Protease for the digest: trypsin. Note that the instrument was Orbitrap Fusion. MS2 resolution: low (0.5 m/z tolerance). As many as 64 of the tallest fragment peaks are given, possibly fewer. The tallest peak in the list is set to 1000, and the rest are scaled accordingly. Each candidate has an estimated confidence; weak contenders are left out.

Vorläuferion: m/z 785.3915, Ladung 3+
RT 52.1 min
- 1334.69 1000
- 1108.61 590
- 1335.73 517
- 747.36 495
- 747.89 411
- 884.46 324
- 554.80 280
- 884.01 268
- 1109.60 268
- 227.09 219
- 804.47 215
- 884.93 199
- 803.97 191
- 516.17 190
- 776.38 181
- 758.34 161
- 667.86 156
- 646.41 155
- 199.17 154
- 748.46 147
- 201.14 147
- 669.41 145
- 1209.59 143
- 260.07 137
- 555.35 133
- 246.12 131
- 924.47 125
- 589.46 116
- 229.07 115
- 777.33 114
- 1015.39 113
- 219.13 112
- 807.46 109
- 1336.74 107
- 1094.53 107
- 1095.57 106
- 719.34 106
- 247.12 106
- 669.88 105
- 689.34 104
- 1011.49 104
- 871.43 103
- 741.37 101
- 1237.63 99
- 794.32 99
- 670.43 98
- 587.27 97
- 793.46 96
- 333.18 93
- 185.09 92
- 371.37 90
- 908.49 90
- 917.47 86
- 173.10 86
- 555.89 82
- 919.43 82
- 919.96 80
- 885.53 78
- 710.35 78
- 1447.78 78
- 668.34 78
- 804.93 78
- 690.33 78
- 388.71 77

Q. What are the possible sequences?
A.
#1 NSMSSSISIIPEPSMFFQPVR, probability 98%

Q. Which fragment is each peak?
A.
371.37: y3
646.41: y5
793.46: y6
924.47: y7
1011.49: y8
1108.61: y9
554.80: y9++
1237.63: y10
1334.69: y11
667.86: y11++
1447.78: y12
333.18: b3
794.32: b8
185.09: b2-NH3
689.34: b7-H2O
919.43: b17-H2O++
776.38: b8-H2O or y6-NH3
1109.60: y9 isotope
1335.73: y11 isotope

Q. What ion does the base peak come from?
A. The m/z 1334.69 peak is y11, meaning the last 11 residues (PEPSMFFQPVR), charge 1+.

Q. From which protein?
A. Uncharacterized protein (Nmar_1158, A9A5P9), residues 186 to 206.

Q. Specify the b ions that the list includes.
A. b3 and b8.

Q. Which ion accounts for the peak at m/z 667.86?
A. Assignment for m/z 667.86: y11++, i.e. the last 11 residues (PEPSMFFQPVR), charge 2+.